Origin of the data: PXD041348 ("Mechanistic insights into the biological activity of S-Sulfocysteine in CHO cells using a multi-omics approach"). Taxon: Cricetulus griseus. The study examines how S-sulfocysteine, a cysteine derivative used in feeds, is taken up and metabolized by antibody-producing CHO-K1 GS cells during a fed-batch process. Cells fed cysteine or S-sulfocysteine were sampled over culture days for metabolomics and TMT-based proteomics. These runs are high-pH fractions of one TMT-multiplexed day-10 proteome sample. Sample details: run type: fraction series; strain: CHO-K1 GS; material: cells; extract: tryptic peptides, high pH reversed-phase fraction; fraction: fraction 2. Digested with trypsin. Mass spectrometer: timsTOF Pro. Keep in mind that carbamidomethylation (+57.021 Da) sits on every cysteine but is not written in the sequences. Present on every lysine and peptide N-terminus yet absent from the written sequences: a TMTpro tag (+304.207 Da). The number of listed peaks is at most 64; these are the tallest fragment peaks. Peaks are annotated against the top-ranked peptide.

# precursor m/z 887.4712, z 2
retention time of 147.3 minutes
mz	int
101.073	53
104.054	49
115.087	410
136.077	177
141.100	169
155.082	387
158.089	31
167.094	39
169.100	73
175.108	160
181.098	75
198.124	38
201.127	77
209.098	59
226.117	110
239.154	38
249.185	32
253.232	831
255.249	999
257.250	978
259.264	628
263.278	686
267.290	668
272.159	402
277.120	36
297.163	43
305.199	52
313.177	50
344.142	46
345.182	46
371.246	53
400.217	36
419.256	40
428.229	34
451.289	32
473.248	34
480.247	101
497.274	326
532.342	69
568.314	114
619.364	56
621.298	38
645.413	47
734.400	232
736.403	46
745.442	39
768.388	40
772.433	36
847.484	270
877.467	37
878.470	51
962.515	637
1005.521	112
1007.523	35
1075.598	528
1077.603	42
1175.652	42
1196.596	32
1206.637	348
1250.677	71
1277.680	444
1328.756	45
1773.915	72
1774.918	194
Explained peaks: 175.11 y2, 272.16 y3, 400.22 y4, 497.27 y5, 568.31 y6, 419.26 b1, 532.34 b2, 619.36 b3, 734.40 b4, 847.48 b5, 962.52 b6, 1075.60 b7, 1206.64 b8, 1277.68 b9, 480.25 y5-NH3, 878.47 precursor-H2O^2+, 104.05 Imm-M
Proposed peptide: NLSDIDLMAPQPGV (0.99)
PTMs: only the fixed ones
Cleavages seen: 12 of 13
Protein's organism: Cricetulus griseus
Neutral mass: 1772.928 Da